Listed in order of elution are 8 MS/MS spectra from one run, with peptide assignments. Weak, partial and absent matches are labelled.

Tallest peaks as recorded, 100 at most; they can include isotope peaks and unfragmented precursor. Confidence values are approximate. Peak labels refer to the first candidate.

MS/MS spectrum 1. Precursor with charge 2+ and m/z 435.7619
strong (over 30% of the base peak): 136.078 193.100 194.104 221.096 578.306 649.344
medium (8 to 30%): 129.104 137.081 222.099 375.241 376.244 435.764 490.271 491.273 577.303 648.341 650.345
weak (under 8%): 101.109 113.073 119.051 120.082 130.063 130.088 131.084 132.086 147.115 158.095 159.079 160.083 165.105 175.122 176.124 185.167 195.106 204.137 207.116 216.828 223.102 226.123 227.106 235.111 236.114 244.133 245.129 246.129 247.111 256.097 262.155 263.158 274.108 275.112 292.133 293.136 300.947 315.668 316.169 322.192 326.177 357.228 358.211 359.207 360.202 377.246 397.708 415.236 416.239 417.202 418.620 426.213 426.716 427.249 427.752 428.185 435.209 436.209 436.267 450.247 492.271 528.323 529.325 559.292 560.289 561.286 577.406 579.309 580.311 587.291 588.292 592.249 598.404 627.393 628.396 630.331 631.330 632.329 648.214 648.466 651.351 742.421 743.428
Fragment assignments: 147.115: y1, 204.137: y2, 358.211: y4, 415.236: y5, 528.323: y6, 627.393: y7, 742.421: y8, 244.133: b2, 129.104: y1-H2O, 130.088: y1-NH3, 226.123: b2-H2O, 227.106: b2-NH3, 326.177: b3-NH3, 101.109: a1, 427.249: precursor-NH3²⁺, 435.764: precursor²⁺, 416.239: y5 iso1, 427.752: precursor-NH3²⁺ iso1, 436.267: precursor²⁺ iso1, 529.325: y6 iso1, 628.396: y7 iso1, 743.428: y8 iso1
Peptide: KDVIGPGGK [fairly confident, 90%]

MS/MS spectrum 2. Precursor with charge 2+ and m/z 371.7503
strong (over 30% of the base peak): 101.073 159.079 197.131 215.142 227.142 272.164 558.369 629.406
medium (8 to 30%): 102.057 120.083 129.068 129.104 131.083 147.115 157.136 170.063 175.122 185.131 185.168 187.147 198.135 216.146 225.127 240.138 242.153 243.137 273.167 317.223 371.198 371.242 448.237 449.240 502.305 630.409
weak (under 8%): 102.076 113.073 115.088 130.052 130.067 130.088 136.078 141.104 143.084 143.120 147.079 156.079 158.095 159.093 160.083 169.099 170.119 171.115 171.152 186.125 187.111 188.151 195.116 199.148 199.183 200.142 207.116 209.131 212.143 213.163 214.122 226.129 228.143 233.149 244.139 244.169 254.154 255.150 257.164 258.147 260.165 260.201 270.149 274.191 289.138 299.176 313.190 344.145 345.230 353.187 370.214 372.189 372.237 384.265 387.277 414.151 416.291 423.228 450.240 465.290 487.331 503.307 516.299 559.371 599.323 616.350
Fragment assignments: 147.115: y1, 260.201: y2, 317.223: y3, 416.291: y4, 487.331: y5, 244.169: y5²⁺, 558.369: y6, 629.406: y7, 185.131: b2, 129.104: y1-H2O, 130.088: y1-NH3, 465.290: b6-H2O, 157.136: a2, 559.371: y6 iso1, 630.409: y7 iso1
Peptide: IAAAVGLK [confident, 99%]

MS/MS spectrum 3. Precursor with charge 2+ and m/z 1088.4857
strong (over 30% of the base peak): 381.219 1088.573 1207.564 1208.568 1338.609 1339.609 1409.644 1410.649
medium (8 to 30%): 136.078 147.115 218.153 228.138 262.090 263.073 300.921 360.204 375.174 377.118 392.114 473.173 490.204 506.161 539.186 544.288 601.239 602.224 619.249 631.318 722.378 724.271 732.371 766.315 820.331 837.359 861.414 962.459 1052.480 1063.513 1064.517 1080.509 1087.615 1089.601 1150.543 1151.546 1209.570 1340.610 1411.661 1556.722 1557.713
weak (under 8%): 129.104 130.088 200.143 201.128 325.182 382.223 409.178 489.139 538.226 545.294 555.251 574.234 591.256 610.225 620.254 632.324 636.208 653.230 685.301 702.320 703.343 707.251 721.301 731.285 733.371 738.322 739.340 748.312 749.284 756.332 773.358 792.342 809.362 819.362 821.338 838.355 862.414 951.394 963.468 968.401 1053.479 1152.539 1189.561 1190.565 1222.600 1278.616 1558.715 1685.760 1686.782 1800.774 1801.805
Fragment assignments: 147.115: y1, 218.153: y2, 381.219: y3, 544.288: y4, 631.318: y5, 732.371: y6, 861.414: y7, 962.459: y8, 1063.513: y9, 1150.543: y10, 1207.564: y11, 1338.609: y12, 1409.644: y13, 1556.722: y14, 1685.760: y15, 1800.774: y16, 228.138: b2, 375.174: b3, 490.204: b4, 619.249: b5, 766.315: b6, 837.359: b7, 968.401: b8, 129.104: y1-H2O, 130.088: y1-NH3, 201.128: y2-NH3, 1189.561: y11-H2O, 473.173: b4-NH3, 555.251: b5-CH4SO, 601.239: b5-H2O, 602.224: b5-NH3, 702.320: b6-CH4SO, 748.312: b6-H2O, 773.358: b7-CH4SO, 820.331: b7-NH3, 200.143: a2, 591.256: a5, 738.322: a6, 809.362: a7, 262.090: internal NM[+15.9949], 263.073: internal M[+15.9949]D, 377.118: internal NM[+15.9949]D, 506.161: internal NM[+15.9949]DE, 539.186: internal M[+15.9949]DEF, 136.078: imm(Y), 382.223: y3 iso1, 545.294: y4 iso1, 620.254: b5 iso1, 632.324: y5 iso1, 733.371: y6 iso1, 821.338: b7-NH3 iso1, 838.355: b7 iso1, 862.414: y7 iso1, 963.468: y8 iso1, 1064.517: y9 iso1, 1151.546: y10 iso1, 1152.539: y10 iso2, 1190.565: y11-H2O iso1, 1208.568: y11 iso1, 1209.570: y11 iso2, 1339.609: y12 iso1, 1340.610: y12 iso2, 1410.649: y13 iso1, 1411.661: y13 iso2, 1557.713: y14 iso1, 1558.715: y14 iso2
Peptide: LNM[+15.9949]DEFAMGSTTETSYYAK picked at isotope +1 [confident, 99%]

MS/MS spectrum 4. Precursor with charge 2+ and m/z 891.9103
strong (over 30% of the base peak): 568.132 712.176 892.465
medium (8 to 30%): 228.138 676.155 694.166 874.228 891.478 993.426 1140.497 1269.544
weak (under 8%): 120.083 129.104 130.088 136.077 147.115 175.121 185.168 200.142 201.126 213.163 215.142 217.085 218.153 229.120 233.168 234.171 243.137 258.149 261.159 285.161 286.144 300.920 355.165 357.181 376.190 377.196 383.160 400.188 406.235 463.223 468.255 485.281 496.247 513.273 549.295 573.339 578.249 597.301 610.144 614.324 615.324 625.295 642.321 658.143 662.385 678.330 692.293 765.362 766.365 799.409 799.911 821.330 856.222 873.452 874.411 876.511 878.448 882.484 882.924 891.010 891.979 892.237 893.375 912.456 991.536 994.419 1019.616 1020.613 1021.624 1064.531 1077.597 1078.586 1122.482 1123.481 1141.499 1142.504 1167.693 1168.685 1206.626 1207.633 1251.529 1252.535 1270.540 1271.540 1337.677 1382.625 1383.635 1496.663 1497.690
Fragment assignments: 147.115: y1, 261.159: y2, 376.190: y3, 463.223: y4, 578.249: y5, 692.293: y6, 821.330: y7, 993.426: y9, 1140.497: y10, 1269.544: y11, 1382.625: y12, 1496.663: y13, 286.144: b3, 400.188: b4, 513.273: b5, 642.321: b6, 129.104: y1-H2O, 130.088: y1-NH3, 1122.482: y10-H2O, 1123.481: y10-NH3, 1251.529: y11-H2O, 383.160: b4-NH3, 496.247: b5-NH3, 625.295: b6-NH3, 258.149: a3, 485.281: a5, 614.324: a6, 285.161: internal GIN, 357.181: internal NLE, 120.083: imm(F), 377.196: y3 iso1, 615.324: a6 iso1, 1141.499: y10 iso1, 1142.504: y10 iso2, 1252.535: y11-H2O iso1, 1270.540: y11 iso1, 1271.540: y11 iso2, 1383.635: y12 iso1
Peptide: DGINLEFTAENDSDNK picked at isotope +1 [confident, 99%]

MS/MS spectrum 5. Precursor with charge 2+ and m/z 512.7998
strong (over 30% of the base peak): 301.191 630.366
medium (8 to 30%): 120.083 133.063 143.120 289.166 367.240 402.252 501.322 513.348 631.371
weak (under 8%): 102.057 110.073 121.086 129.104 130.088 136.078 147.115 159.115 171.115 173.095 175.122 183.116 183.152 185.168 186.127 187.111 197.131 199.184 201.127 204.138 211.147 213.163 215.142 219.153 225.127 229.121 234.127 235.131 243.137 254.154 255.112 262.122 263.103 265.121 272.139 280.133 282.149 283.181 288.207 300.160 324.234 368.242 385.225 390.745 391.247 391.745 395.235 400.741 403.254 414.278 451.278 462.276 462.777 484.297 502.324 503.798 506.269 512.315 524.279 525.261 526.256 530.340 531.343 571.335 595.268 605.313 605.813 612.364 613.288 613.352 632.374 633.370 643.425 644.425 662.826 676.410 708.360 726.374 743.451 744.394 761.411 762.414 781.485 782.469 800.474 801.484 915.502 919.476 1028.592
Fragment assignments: 175.122: y1, 289.166: y2, 402.252: y3, 501.322: y4, 630.366: y5, 743.451: y6, 800.474: y7, 400.741: y7²⁺, 225.127: b2, 282.149: b3, 395.235: b4, 524.279: b5, 272.139: y2-NH3, 385.225: y3-NH3, 484.297: y4-NH3, 782.469: y7-H2O, 506.269: b5-H2O, 197.131: a2, 254.154: a3, 367.240: a4, 503.798: precursor-H2O²⁺, 300.160: internal GLE, 102.057: imm(E), 368.242: a4 iso1, 403.254: y3 iso1, 502.324: y4 iso1, 631.371: y5 iso1, 632.374: y5 iso2, 801.484: y7 iso1
Peptide: [-18.0106]-EIGLEVLNR [leaning, 75%]; another sequence or form [doubtful, 25%]

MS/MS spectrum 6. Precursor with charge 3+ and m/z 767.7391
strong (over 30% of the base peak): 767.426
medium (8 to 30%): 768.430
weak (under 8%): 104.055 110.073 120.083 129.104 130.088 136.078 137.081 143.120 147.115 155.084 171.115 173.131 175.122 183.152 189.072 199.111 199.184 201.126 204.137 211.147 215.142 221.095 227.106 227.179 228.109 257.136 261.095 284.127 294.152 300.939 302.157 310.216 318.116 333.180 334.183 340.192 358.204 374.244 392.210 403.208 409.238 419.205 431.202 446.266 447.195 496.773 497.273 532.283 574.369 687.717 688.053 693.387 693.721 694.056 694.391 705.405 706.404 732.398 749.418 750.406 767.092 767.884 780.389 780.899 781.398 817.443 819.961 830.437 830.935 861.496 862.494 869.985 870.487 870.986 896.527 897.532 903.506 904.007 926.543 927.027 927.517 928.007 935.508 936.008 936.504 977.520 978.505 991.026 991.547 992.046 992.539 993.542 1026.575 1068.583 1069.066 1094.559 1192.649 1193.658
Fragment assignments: 147.115: y1, 294.152: y2, 732.398: y6, 780.899: y13²⁺, 830.437: y14²⁺, 935.508: y16²⁺, 171.115: b2, 302.157: b3, 431.202: b4, 1068.583: b10, 129.104: y1-H2O, 130.088: y1-NH3, 903.506: y16-CH4SO²⁺, 991.026: y17-H2O²⁺, 143.120: a2, 403.208: a4, 310.216: internal PLV, 318.116: internal GME, 340.192: internal EPL, 104.055: imm(M), 110.073: imm(H), 120.083: imm(F), 781.398: y13²⁺ iso1, 830.935: y14²⁺ iso1, 904.007: y16-CH4SO²⁺ iso1, 936.008: y16²⁺ iso1, 936.504: y16²⁺ iso2
Peptide: LGMEPLVTINHFDTPVELM[+15.9949]K picked at isotope +1 [confident, 99%]

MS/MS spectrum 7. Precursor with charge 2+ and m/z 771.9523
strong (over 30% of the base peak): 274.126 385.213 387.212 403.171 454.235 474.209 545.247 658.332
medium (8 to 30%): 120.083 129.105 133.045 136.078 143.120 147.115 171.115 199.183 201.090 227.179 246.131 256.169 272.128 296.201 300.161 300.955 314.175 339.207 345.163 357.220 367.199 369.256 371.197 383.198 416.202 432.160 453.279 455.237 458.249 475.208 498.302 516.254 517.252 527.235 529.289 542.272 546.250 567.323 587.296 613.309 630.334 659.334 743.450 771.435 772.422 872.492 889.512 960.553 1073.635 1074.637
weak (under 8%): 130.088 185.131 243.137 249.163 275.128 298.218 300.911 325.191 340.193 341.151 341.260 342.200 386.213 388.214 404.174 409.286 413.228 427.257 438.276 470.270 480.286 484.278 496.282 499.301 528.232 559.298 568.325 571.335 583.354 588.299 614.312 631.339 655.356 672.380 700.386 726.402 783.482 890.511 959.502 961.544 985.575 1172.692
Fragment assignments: 147.115: y1, 889.512: y8, 960.553: y9, 1073.635: y10, 1172.692: y11, 171.115: b2, 300.161: b3, 371.197: b4, 470.270: b5, 583.354: b6, 129.105: y1-H2O, 130.088: y1-NH3, 872.492: y8-NH3, 143.120: a2, 890.511: y8 iso1, 1074.637: y10 iso1
Peptide: AVEAVLASIQETLAK [tentative, 40%]; another sequence or form [tentative, 60%]

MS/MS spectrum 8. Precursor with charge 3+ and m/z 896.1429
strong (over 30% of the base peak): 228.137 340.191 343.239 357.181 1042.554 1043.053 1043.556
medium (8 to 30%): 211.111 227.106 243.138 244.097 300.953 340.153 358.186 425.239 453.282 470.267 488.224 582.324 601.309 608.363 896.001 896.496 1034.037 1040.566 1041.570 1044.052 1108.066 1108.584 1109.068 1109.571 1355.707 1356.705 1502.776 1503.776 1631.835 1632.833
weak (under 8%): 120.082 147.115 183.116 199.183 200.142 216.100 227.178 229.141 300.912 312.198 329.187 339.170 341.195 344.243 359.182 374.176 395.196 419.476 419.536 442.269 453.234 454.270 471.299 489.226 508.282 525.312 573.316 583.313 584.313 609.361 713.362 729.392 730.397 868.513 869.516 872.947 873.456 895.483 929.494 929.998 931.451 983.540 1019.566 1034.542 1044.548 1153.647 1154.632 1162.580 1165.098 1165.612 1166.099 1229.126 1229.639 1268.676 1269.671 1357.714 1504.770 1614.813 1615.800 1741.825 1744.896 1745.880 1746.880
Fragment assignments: 147.115: y1, 343.239: y3, 471.299: y4, 608.363: y5, 868.513: y7, 983.540: y8, 1040.566: y9, 1153.647: y10, 1268.676: y11, 1355.707: y12, 1502.776: y13, 1631.835: y14, 1744.896: y15, 872.947: y15²⁺, 929.494: y16²⁺, 1042.554: y18²⁺, 1108.066: y19²⁺, 1229.126: y21²⁺, 228.137: b2, 357.181: b3, 470.267: b4, 601.309: b5, 1269.671: b22²⁺, 454.270: y4-NH3, 1614.813: y14-NH3, 1034.037: y18-NH3²⁺, 211.111: b2-NH3, 339.170: b3-H2O, 340.153: b3-NH3, 453.234: b4-NH3, 1162.580: b20-H2O²⁺, 200.142: a2, 329.187: a3, 442.269: a4, 573.316: a5, 199.183: internal II-CO, 216.100: internal NE-CO, 227.106: internal PE, 227.178: internal II, 243.138: internal EL, 244.097: internal NE, 340.191: internal PEI, 374.176: internal ELM, 488.224: internal NELM, 729.392: internal PEIIEF, 120.082: imm(F), 229.141: b2 iso1, 341.195: internal PEI iso1, 344.243: y3 iso1, 358.186: b3 iso1, 489.226: internal NELM iso1, 609.361: y5 iso1, 730.397: internal PEIIEF iso1, 869.516: y7 iso1, 873.456: y15²⁺ iso1, 929.998: y16²⁺ iso1, 1034.542: y18-NH3²⁺ iso1, 1041.570: y9 iso1, 1043.053: y18²⁺ iso1, 1043.556: y18²⁺ iso2, 1044.052: y18²⁺ iso3, 1356.705: y12 iso1, 1357.714: y12 iso2, 1503.776: y13 iso1, 1504.770: y13 iso2, 1632.833: y14 iso1
Peptide: INELMPEIIEFSDLGDFIHQPVK picked at isotope +2 [confident, 99%]

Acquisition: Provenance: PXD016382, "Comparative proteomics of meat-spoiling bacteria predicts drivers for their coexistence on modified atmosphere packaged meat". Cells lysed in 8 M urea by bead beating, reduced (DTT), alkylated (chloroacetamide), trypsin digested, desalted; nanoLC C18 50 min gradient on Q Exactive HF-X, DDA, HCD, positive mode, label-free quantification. The sample: material: bacterial cells; medium: meat simulation medium; time: exponential growth phase. Digestion protease: trypsin. Fragmentation: HCD; instrument: Q Exactive HF-X.